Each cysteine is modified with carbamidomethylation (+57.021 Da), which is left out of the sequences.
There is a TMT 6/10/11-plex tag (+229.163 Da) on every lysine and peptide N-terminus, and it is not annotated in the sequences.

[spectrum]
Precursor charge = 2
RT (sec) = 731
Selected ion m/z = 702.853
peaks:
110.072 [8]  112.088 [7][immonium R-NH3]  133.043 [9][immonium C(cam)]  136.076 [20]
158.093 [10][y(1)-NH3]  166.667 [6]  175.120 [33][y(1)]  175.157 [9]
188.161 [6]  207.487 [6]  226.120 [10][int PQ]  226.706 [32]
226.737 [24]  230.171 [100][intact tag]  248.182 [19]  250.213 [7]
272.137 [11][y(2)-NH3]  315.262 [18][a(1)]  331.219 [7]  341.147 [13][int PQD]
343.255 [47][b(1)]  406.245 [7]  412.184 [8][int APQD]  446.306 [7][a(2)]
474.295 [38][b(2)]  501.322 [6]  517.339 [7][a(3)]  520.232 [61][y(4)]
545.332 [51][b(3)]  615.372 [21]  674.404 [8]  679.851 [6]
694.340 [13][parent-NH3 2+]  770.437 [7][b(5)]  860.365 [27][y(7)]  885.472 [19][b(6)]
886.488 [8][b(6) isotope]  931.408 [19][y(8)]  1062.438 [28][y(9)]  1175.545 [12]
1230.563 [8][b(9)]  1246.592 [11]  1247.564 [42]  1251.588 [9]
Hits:
  LMAPQDACNR	near certain
PTMs: only the fixed ones
Theoretical neutral mass: 1403.6852 Da
Share of listed intensity explained: 68%
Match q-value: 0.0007
Observed mass: 1403.691 Da
Residues the ladder does not order: P4-Q5, A7-N9

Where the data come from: Sample origin: Arabidopsis thaliana. The sample: material: whole seedlings. The digesting enzyme was trypsin. For these measurements the instrument was Q Exactive and fragmentation was done by HCD.